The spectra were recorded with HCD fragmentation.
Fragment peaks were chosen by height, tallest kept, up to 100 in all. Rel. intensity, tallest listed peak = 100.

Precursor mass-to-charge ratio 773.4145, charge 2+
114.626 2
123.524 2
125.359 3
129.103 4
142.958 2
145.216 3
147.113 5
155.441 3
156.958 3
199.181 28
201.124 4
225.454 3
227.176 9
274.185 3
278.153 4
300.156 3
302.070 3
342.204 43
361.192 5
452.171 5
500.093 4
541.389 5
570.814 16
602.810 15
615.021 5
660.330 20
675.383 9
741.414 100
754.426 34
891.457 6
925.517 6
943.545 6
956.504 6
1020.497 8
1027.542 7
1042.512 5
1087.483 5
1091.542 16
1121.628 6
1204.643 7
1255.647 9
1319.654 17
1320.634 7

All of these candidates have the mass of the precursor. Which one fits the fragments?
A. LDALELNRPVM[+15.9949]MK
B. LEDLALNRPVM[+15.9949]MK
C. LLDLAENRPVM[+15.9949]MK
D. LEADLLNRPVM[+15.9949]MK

Candidate C: LLDLAENRPVM[+15.9949]MK. The number of matched b and y ions is 6 for A, 5 for B, 12 for C and 5 for D.

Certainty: probable
Alternative assignments: LLDLAENRPVMM[+15.9949]K - outside chance
Marked peaks (best match): y1 +K 147.113 | y2 +M 278.153 | y7 891.457 | y8 +E 1020.497 | y9 +A 1091.542 | y10(2+) +L 602.810 | y11 +D 1319.654 | y11(2+) 660.330 | b2 +LL 227.176 | b3 +D 342.204 | b8 925.517 | b10 +PV 1121.628 | y1-H2O 129.103 | y3-CH4SO 361.192 | y8-CH4SO 956.504 | y9-CH4SO 1027.542 | y10-CH4SO(2+) 570.814 | y11-CH4SO 1255.647 | a2 199.181 | parent-CH4SO(2+) 741.414 | internal DLA 300.156